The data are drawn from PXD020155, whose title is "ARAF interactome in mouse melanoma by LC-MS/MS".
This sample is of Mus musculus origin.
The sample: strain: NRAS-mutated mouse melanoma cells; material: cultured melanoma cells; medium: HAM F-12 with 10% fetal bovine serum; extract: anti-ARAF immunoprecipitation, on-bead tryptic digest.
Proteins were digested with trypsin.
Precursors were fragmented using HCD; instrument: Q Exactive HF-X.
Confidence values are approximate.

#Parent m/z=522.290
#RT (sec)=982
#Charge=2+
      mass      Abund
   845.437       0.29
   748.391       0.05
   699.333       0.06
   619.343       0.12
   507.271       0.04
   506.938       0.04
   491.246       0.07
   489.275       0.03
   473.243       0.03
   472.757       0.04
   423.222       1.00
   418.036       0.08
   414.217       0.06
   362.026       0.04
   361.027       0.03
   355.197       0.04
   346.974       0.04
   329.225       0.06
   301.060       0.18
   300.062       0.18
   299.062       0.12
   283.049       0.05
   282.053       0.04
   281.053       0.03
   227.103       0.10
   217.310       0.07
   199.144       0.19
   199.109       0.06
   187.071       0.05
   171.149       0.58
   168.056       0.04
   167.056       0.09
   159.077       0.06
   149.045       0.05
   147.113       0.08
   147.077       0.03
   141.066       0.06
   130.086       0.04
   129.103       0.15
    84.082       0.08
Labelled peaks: 84.08 is immonium K-NH3, 129.10 is y(1)-H2O, 130.09 is y(1)-NH3, 141.07 is int. GT-H2O, 147.11 is y(1), 159.08 is int. GT, 171.15 is a(2), 187.07 is int. AD, 199.11 is int. PE-CO, 199.14 is b(2), 227.10 is int. PE, 355.20 is int. PEK, 414.22 is y(8)-H2O++, 423.22 is y(8)++, 472.76 is y(9)++, 491.25 is y(5), 619.34 is y(6), 748.39 is y(7), 845.44 is y(8)
Interpretation: VVPEKGTADK
Match confidence: near certain
Mods: none; Elemental formula: C45H78N12O16; Calculated monoisotopic mass: 1042.5659 Da; Bonds covered: 6 of 9; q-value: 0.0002; Protein's organism: Mus musculus; Observed mass: 1042.565 Da; Residues whose order the peaks leave open: G6-D9